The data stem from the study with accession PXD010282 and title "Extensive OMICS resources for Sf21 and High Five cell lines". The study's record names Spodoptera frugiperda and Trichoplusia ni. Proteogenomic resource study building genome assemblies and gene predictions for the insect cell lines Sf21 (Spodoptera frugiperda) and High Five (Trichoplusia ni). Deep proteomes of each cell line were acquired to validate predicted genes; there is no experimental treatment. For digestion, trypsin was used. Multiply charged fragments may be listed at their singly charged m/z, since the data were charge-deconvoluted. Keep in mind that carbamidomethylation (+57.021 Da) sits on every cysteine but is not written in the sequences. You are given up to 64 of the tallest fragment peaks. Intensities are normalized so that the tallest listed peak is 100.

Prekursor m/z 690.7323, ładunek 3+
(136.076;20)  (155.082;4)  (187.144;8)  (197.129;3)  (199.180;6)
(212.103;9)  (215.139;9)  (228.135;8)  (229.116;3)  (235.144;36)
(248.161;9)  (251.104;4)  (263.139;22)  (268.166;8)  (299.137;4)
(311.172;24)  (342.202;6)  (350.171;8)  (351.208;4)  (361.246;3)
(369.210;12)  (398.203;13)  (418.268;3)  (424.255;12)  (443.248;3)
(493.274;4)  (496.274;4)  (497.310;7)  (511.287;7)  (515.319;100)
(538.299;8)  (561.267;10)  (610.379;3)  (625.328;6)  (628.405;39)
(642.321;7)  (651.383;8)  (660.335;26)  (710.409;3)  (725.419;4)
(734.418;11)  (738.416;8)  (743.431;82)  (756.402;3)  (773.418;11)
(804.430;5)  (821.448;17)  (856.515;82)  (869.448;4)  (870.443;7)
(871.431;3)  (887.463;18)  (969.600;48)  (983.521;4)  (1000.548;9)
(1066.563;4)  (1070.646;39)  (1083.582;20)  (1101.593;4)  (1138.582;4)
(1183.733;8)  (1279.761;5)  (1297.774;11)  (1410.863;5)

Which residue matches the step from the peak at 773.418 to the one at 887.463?
Delta = 114.045; match: asparagine (N) (residue mass 114.043).

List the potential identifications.
VYSPNVLNLTLIDLPGLTK
Certainty: near certain

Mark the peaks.
248.161: y2
361.246: y3
418.268: y4
515.319: y5
628.405: y6
743.431: y7
856.515: y8
969.600: y9
1070.646: y10
1183.733: y11
1297.774: y12
1410.863: y13
263.139: b2
350.171: b3
561.267: b5
660.335: b6
773.418: b7
887.463: b8
1000.548: b9
1101.593: b10
497.310: y5-H2O
725.419: y7-H2O
1279.761: y12-H2O
642.321: b6-H2O
869.448: b8-H2O
870.443: b8-NH3
983.521: b9-NH3
1083.582: b10-H2O
235.144: a2
155.082: int. PG
187.144: int. LT-CO
197.129: int. LT-H2O
212.103: int. PN
215.139: int. LT
228.135: int. LN
251.104: int. YS
268.166: int. LPG
299.137: int. SPN
311.172: int. PNV
342.202: int. LID
398.203: int. SPNV
424.255: int. PNVL
443.248: int. TLID
538.299: int. PNVLN
651.383: int. PNVLNL
136.076: imm. Y

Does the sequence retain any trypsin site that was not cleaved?
Zero.

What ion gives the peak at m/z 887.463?
The peak at m/z 887.463 is assigned to b8, which represents the first 8 residues (VYSPNVLN), charge 1+.